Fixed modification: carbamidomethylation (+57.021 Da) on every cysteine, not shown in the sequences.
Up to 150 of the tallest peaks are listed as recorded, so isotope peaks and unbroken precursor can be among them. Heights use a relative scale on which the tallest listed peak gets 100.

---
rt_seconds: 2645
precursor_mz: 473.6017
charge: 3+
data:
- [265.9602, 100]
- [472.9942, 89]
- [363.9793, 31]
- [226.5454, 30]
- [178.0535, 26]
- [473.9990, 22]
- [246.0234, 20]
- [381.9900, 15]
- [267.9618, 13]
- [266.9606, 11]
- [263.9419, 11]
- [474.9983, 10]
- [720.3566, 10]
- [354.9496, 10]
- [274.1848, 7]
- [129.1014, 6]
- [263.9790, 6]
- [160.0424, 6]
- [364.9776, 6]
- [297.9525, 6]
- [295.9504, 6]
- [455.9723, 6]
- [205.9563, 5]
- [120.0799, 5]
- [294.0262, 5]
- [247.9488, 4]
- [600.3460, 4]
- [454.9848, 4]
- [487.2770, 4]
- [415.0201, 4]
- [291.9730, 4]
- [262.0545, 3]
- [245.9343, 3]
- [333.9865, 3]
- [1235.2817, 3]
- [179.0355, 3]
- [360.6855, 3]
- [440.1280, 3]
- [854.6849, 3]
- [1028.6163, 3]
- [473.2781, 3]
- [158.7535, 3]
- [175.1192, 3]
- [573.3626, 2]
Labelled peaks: 175.1192: y1 +R | 274.1848: y2 +V | 720.3566: y6 | 360.6855: y6 2+ | 487.2770: b4 | 120.0799: Imm-F
Call: LVHHLVPSFDVR (fairly high)
Calculated mass: 1417.7830 Da; Error: +0.2 ppm; Intensity explained: 6%; Species: Fervidobacterium changbaicum; Order not shown by the fragments: L1-H4, L5-V6, P7-D10

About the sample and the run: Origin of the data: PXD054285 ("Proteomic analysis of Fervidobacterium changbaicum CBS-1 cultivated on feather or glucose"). The sample was prepared from Fervidobacterium changbaicum. Conditions of this sample: strain: CBS-1; genome: CP026721. The peptides come from proteins digested with trypsin. Data were collected on Orbitrap Exploris 480.